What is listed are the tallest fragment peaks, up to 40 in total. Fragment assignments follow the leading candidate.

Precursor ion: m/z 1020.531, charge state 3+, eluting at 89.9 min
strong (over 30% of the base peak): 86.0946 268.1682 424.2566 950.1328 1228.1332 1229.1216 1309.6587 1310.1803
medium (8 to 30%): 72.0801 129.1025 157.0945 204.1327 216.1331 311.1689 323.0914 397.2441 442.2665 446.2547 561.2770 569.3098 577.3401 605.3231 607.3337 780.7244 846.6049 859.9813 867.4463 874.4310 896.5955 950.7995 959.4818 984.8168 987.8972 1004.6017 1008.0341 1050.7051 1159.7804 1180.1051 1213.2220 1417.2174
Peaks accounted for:
204.13 y2+ +GK
446.25 y4+ +LE
561.28 y5+ +D
1228.13 y23++
1309.66 y24++ +Y
157.09 b2+ +GV
442.27 b5+ +ATL
605.32 b6+ +Y
959.48 b18++
311.17 b4-H2O+
424.26 b5-H2O+
129.10 a2+
72.08 V immonium
86.09 L/I immonium
Hits:
1) GVATLYPETIHIVTLADTGVEKPADLEGK plus a sodium ion in place of a proton (+21.982 Da), site not determined | 40%

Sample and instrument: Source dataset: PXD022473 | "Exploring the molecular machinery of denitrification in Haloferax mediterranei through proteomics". The specimen is from Haloferax mediterranei ATCC 33500. The sample: strain: R-4 (ATCC 33500); material: membrane fraction (detergent micelles); genotype: wild type; treatment: anaerobic with 50 mM nitrate (denitrifying); time: 6 days anaerobic incubation; medium: 20% salt water with 0.5% yeast extract; extract: Triton X-100 solubilised membrane proteins; method: reversed-phase peptide LC, positive ESI QTOF, Auto MS/MS. enzyme=trypsin. Fragmented by CID.